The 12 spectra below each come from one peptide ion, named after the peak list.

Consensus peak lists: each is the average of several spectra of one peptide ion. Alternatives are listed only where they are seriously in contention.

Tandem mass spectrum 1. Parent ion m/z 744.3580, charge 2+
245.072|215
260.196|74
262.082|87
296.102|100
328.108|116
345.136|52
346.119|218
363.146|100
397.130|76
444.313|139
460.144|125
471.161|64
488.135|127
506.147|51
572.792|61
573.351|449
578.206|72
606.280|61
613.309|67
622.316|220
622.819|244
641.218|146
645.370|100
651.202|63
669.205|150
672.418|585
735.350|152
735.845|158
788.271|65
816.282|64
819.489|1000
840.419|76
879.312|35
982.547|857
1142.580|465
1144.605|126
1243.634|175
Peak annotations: 260.20 y2, 444.31 y4, 573.35 y5, 672.42 y6, 819.49 y7, 982.55 y8, 1142.58 y9, 1243.63 y10, 622.32 y10^2, 245.07 b2, 346.12 b3, 506.15 b4, 669.21 b5, 816.28 b6, 613.31 y10-H2O^2, 328.11 b3-H2O, 488.14 b4-H2O, 651.20 b5-H2O, 641.22 a5, 788.27 a6, 735.35 parent-H2O^2, 735.85 parent-NH3^2, 262.08 int TC(+57.02), 471.16 int C(+57.02)YF, 622.82 y10^2+i
Candidates, best first:
1. DETC(+57.02)YFVEALLK, almost certain, 99%
PTMs: carbamidomethylation on C4 | Explained intensity: 86% | Order not shown by the fragments: D1-E2, A9-L10, L11-K12

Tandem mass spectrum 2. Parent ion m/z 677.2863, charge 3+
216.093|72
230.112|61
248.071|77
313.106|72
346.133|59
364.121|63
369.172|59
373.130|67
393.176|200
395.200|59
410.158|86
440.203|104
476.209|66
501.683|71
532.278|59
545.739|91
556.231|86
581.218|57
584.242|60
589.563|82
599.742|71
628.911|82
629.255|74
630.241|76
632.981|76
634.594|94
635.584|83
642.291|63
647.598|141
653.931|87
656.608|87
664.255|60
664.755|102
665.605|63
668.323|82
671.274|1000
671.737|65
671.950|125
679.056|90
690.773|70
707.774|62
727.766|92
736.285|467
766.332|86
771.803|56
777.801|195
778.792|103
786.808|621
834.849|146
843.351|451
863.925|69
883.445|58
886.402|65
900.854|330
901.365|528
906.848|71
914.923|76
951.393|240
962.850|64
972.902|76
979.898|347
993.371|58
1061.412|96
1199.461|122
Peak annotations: 393.18 y3, 556.23 y4, 1061.41 y8, 707.77 y11^2, 736.29 y12^2, 786.81 y13^2, 843.35 y14^2, 900.85 y15^2, 951.39 y16^2, 634.59 y16^3, 979.90 y17^2, 230.11 b3, 599.74 b12^2, 664.26 b13^2, 727.77 y12-NH3^2, 777.80 y13-H2O^2, 834.85 y14-NH3^2, 440.20 b5-H2O, 476.21 b10-H2O^2, 671.27 parent-H2O^3, 901.37 y15^2+i
Candidates, best first:
1. AGTDLTGSEHNDEFYMDK, almost certain, 99%
PTMs: none | Explained intensity: 62% | Order not shown by the fragments: S8-H10, N11-D12, M16-K18

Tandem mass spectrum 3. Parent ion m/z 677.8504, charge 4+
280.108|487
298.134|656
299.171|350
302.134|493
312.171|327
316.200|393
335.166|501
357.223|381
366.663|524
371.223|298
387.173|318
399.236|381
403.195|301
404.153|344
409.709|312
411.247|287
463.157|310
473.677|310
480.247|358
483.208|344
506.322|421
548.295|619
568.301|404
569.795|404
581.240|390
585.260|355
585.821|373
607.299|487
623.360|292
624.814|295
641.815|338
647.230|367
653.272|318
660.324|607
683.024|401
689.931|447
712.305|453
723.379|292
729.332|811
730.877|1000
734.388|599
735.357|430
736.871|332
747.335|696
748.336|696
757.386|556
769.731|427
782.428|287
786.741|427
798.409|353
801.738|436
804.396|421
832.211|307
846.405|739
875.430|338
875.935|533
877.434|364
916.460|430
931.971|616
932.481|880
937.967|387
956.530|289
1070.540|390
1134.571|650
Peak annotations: 312.17 y2, 548.30 y4, 1134.57 y9, 730.88 y12^2, 875.43 y15^2, 931.97 y16^2, 747.34 b6, 846.41 b7, 757.39 y13-H2O^2, 729.33 b6-H2O, 280.11 a2, 299.17 int ANL, 403.20 int LSMA, 404.15 int SMAN, 875.94 y15^2+i, 932.48 y16^2+i
Candidates, best first:
1. C(+57.02)FPQLTVLSMANLVGETIWHVHR, highly likely, 90%
PTMs: carbamidomethylation on C1 | Explained intensity: 33% | Order not shown by the fragments: C1-T6, S9-A11, N12-V14, G15-W19, H20-V21, H22-R23

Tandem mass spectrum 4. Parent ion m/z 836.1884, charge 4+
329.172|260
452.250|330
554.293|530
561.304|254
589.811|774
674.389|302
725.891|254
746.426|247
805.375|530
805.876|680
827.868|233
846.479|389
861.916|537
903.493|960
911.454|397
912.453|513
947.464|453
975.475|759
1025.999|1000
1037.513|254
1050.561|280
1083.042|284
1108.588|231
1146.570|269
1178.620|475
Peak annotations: 1037.51 y7, 805.38 y13^2, 861.92 y14^2, 911.45 y15^2, 975.48 y17^2, 1026.00 y18^2, 1146.57 y21^2, 561.30 b6, 674.39 b7, 846.48 b9, 903.49 b10, 452.25 b10^2, 1050.56 b11, 554.29 b12^2, 1178.62 b13, 589.81 b13^2, 329.17 int TGAV, 805.88 y13^2+i
Candidates, best first:
1. APHGVVLATGFGAITGAVLGSEVAEHWYQLYK, highly likely, 90%
PTMs: none | Explained intensity: 80% | Order not shown by the fragments: A1-V6, A8-T9, G16-A17, G20-E25, H26-K32

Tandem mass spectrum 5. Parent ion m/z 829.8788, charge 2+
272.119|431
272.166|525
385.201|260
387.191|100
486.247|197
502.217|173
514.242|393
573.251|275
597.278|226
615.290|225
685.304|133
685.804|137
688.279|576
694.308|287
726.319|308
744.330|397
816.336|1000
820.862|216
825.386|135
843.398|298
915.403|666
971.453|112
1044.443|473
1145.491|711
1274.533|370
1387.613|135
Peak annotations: 272.17 y2, 387.19 y3, 502.22 y4, 573.25 y5, 688.28 y6, 816.34 y7, 915.40 y8, 1044.44 y9, 1145.49 y10, 1274.53 y11, 694.31 y12^2, 272.12 b3, 385.20 b4, 514.24 b5, 615.29 b6, 744.33 b7, 843.40 b8, 971.45 b9, 685.30 y12-H2O^2, 685.80 y12-NH3^2, 597.28 b6-H2O, 726.32 b7-H2O, 825.39 b8-H2O, 486.25 a5, 820.86 parent-H2O^2
Candidates, best first:
1. DGVLETEVQDADDPR, almost certain, 99%
PTMs: none | Explained intensity: 98% | Order not shown by the fragments: D1-V3, P14-R15

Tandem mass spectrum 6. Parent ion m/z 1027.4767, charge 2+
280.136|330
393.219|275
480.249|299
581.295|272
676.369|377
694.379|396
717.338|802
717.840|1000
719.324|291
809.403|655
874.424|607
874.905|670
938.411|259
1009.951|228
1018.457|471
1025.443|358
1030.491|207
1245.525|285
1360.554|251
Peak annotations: 938.41 y9, 1025.44 y10, 1245.53 y12, 1360.55 y13, 280.14 b3, 393.22 b4, 480.25 b5, 581.30 b6, 694.38 b7, 809.40 b8, 676.37 b7-H2O, 1018.46 parent-H2O^2
Candidates, best first:
1. AHALSTIDGYSGYGAEQGEK, highly likely, 90%
PTMs: none | Explained intensity: 53% | Order not shown by the fragments: A1-A3, G9-Y10, G12-K20

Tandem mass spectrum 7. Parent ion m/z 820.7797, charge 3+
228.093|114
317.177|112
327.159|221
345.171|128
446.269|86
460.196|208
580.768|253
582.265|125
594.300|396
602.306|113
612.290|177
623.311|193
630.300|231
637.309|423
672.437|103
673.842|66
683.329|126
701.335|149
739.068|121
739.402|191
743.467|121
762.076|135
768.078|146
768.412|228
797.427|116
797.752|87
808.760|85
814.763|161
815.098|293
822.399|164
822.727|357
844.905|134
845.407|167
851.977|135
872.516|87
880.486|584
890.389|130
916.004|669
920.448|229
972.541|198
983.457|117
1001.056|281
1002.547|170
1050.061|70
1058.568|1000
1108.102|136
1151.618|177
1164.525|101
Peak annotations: 446.27 y3, 672.44 y5, 743.47 y6, 872.52 y7, 851.98 y15^2, 880.49 y16^2, 916.00 y17^2, 972.54 y18^2, 1001.06 y19^2, 1058.57 y20^2, 1108.10 y21^2, 739.07 y21^3, 1151.62 y22^2, 768.08 y22^3, 345.17 b4, 460.20 b5, 630.30 b7, 701.34 b8, 673.84 b15^2, 1050.06 y20-NH3^2, 228.09 b3-H2O, 327.16 b4-H2O, 612.29 b7-H2O, 683.33 b8-H2O, 317.18 a4, 602.31 a7, 814.76 parent-H2O^3, 815.10 parent-NH3^3, 739.40 y21^3+i, 768.41 y22^3+i
Candidates, best first:
1. ASSVN(+0.98)GLAGPLHGLANQEALLWLK, almost certain, 99%
PTMs: deamidation on N5 | Explained intensity: 66% | Order not shown by the fragments: A1-S2, P10-A15, N16-Q17, W22-K24

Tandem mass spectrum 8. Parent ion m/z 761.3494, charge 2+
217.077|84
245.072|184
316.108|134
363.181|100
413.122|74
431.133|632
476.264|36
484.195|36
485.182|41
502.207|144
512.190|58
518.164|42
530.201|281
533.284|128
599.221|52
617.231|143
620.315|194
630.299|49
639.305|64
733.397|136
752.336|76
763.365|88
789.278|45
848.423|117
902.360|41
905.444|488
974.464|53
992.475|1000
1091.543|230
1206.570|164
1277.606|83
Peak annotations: 363.18 y3, 476.26 y4, 533.28 y5, 620.32 y6, 733.40 y7, 848.42 y8, 905.44 y9, 992.48 y10, 1091.54 y11, 1206.57 y12, 1277.61 y13, 639.31 y13^2, 245.07 b2, 316.11 b3, 431.13 b4, 530.20 b5, 617.23 b6, 789.28 b8, 902.36 b9, 974.46 y10-H2O, 630.30 y13-H2O^2, 413.12 b4-H2O, 512.19 b5-H2O, 599.22 b6-H2O, 217.08 a2, 502.21 a5, 752.34 parent-H2O^2
Candidates, best first:
1. DEADVSGDLSGLTDK, almost certain, 99%
PTMs: none | Explained intensity: 96% | Order not shown by the fragments: D1-E2, T13-K15

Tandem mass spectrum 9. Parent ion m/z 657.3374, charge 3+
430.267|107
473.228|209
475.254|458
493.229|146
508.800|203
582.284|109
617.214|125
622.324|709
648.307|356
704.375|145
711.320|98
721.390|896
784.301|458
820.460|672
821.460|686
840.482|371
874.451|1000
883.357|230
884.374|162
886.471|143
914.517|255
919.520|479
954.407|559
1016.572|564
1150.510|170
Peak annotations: 475.25 y4, 622.32 y5, 721.39 y6, 820.46 y7, 919.52 y8, 1016.57 y9, 508.80 y9^2, 784.30 b9, 883.36 b10, 954.41 b11, 1150.51 b13, 704.38 y6-NH3, 821.46 y7+i, 884.37 b10+i
Candidates, best first:
1. AGEDADGPAVAPVVVFVNSR, highly likely, 90%
PTMs: none | Explained intensity: 69% | Order not shown by the fragments: A1-A9, V17-R20

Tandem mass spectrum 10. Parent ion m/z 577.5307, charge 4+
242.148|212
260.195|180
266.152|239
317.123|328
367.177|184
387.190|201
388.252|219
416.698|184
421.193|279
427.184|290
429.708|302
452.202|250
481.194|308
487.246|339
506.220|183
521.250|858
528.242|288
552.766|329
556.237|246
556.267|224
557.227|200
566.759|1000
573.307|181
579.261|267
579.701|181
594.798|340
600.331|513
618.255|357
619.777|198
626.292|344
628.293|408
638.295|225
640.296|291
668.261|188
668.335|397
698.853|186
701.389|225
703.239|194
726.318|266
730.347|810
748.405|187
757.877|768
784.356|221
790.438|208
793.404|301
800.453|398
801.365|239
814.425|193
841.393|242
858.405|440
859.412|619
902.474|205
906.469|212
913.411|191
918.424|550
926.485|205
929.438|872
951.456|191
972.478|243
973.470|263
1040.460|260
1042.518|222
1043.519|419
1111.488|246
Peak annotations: 730.35 y6, 858.41 y7, 429.71 y7^2, 929.44 y8, 481.19 b4, 618.26 b5, 972.48 b9, 566.76 b10^2, 640.30 b11^2, 841.39 y7-NH3, 421.19 y7-NH3^2, 317.12 int GVC(+57.02), 973.47 b9+i
Candidates, best first:
1. DLHDHVVGVC(+57.02)FVAQDMTVHK, highly likely, 90%
PTMs: carbamidomethylation on C10 | Explained intensity: 28% | Protein: Phytochrome A (PHYA1, P19862) | Order not shown by the fragments: D1-D4, V6-V9, D15-K20

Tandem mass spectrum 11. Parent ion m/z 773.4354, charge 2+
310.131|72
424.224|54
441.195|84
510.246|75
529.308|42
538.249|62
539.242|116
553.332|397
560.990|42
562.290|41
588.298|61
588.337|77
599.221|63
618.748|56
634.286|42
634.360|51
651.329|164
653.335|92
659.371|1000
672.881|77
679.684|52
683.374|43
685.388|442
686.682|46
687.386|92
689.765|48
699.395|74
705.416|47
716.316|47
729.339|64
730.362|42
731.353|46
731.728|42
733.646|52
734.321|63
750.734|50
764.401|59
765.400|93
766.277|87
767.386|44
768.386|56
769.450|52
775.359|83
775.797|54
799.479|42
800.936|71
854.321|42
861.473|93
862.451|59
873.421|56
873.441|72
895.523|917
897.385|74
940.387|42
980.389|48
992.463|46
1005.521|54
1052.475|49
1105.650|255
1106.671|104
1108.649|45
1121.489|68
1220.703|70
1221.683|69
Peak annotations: 588.34 y6, 685.39 y7, 895.52 y9, 1105.65 y11, 553.33 y11^2, 1220.70 y12, 659.37 y13^2, 441.20 b4, 538.25 b5, 651.33 b6, 861.47 b8, 730.36 b7-H2O, 510.25 a5, 764.40 parent-H2O^2, 310.13 int PDP, 1106.67 y11+i
Candidates, best first:
1. DLPDPLPLPGGVSLR, almost certain, 99%
PTMs: none | Explained intensity: 58% | Order not shown by the fragments: D1-L2, P7-L8, G10-R15

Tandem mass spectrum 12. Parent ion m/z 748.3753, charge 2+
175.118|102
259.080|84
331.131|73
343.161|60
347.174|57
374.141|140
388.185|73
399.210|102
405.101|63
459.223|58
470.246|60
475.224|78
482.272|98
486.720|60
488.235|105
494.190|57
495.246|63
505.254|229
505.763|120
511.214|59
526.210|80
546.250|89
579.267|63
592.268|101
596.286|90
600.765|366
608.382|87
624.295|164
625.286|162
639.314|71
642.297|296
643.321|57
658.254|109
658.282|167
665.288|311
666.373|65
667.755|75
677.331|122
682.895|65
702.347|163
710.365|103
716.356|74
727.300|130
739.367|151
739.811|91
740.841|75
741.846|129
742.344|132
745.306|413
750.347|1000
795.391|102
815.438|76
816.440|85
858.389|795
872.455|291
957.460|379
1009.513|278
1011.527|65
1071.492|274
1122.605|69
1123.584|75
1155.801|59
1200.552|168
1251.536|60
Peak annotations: 175.12 y1, 347.17 y3, 475.22 y4, 546.25 y5, 702.35 y7, 815.44 y8, 872.46 y9, 1009.51 y10, 505.25 y10^2, 1122.61 y11, 677.33 y13^2, 374.14 b4, 624.30 b6, 343.16 y7-NH3^2, 399.21 y8-H2O^2, 596.29 a6, 739.37 parent-H2O^2, 505.76 y10^2+i
Candidates, best first:
1. AAAC(+57.02)LHGLGVAQGDR, almost certain, 99%
PTMs: carbamidomethylation on C4 | Explained intensity: 25% | Order not shown by the fragments: A3-C4, G9-V10, G13-D14

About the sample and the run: Sample from Zea mays. Peptide fragmentation: CID.